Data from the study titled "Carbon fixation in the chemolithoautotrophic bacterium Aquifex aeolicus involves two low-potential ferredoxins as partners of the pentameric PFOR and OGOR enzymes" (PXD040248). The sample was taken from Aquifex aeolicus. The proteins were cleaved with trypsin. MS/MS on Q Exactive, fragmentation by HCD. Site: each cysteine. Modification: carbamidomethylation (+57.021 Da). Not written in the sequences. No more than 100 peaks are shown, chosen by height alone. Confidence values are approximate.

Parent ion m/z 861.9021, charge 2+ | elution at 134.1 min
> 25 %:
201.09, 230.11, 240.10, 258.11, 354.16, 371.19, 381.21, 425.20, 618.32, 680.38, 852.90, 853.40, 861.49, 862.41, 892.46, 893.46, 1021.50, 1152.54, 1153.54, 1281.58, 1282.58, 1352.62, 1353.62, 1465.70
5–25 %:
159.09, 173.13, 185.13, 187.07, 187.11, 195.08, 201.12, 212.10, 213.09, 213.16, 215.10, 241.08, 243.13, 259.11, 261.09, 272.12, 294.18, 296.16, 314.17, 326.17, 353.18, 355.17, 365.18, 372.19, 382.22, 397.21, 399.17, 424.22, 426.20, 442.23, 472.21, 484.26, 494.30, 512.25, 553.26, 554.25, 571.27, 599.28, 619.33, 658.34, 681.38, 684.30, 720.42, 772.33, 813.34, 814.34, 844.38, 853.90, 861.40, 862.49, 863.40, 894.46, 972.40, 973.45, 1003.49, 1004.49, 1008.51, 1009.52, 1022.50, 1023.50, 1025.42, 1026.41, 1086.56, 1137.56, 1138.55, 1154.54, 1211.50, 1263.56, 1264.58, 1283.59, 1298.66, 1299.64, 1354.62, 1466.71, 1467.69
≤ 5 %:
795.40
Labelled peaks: y2+ +FK at 294.18, y3+ +S at 381.21, y4+ +I at 494.30, y5+ +W at 680.38, y6+ +D at 795.40, y7+ +P at 892.46, y8+ +E at 1021.50, y9+ +M at 1152.54, y10+ +E at 1281.58, y11+ +A at 1352.62, y12+ +L at 1465.70, b2+ +QE at 258.11, b3+ +L at 371.19, b4+ +A at 442.23, b5+ +E at 571.27, y8-H2O+ at 1003.49, y10-H2O+ at 1263.56, b2-H2O+ at 240.10, b2-NH3+ at 241.08, b3-H2O+ at 353.18, b3-NH3+ at 354.16, b4-H2O+ at 424.22, b4-NH3+ at 425.20, b5-H2O+ at 553.26, b5-NH3+ at 554.25, b6-H2O+ at 684.30, b7-H2O+ at 813.34, b9-H2O+ at 1025.42, b9-NH3+ at 1026.41, b10-H2O+ at 1211.50, a2+ at 230.11, parent-H2O++ at 852.90, int IS-CO at 173.13, int LA at 185.13, int AE at 201.09, int IS at 201.12, int PD at 213.09, int EL at 243.13, int EM at 261.09, int ELA-H2O at 296.16, int ELA at 314.17, int PDW at 399.17, int PDWI at 512.25, int PDWIS at 599.28, immonium W at 159.09, b2+ isotope at 259.11, b3-NH3+ isotope at 355.17, b3+ isotope at 372.19, y3+ isotope at 382.22, b4-NH3+ isotope at 426.20, y5+ isotope at 681.38, b7-H2O+ isotope at 814.34, parent-H2O++ isotope at 853.40, parent-H2O++ 2nd isotope at 853.90, y7+ isotope at 893.46, y7+ 2nd isotope at 894.46, y8-H2O+ isotope at 1004.49, y8+ isotope at 1022.50, y8+ 2nd isotope at 1023.50, y9+ isotope at 1153.54, y9+ 2nd isotope at 1154.54, y10-H2O+ isotope at 1264.58, y10+ isotope at 1282.58, y10+ 2nd isotope at 1283.59, y11+ isotope at 1353.62, y11+ 2nd isotope at 1354.62, y12+ isotope at 1466.71
Rank 1: QELAEMEPDWISFK
Conf.: almost certain
Mods: none
Chemical formula: C78H115N17O25S
Monoisotopic mass: 1721.7971 Da
Precursor error: -4.3 ppm
Bond coverage: 11 of 13
Protein match: Pyruvate carboxylase c-terminal domain (pycA, O67484)
Residues: 184-197
Taxon: Aquifex aeolicus
Order not fixed by the main ion series: Q1-E2, F13-K14